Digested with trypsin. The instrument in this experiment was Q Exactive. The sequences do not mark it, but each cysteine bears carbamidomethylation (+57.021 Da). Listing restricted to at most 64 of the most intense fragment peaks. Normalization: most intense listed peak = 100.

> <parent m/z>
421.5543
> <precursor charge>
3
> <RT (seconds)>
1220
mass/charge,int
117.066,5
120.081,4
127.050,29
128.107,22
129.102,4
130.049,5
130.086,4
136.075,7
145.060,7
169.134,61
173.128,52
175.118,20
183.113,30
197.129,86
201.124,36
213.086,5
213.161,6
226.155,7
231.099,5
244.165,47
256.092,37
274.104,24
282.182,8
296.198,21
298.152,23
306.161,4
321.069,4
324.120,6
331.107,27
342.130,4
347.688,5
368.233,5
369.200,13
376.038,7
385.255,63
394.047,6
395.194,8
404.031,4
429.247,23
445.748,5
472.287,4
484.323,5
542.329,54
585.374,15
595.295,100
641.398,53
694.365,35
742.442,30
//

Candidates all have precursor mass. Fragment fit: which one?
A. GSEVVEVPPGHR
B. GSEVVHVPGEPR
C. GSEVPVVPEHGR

C, which is GSEVPVVPEHGR. Matched b and y ion counts: 5 for A, 4 for B and 9 for C.

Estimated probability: 0.99
Matched peaks:
* 595.295 = y5
* 256.092 = b3-H2O
* 694.365 = y6
* 127.050 = b2-H2O
* 274.104 = b3
* 298.152 = y5++
* 296.198 = VPV internal
* 175.118 = y1
* 369.200 = y3
* 145.060 = b2
* 117.066 = a2
* 445.748 = y8++
* 347.688 = y6++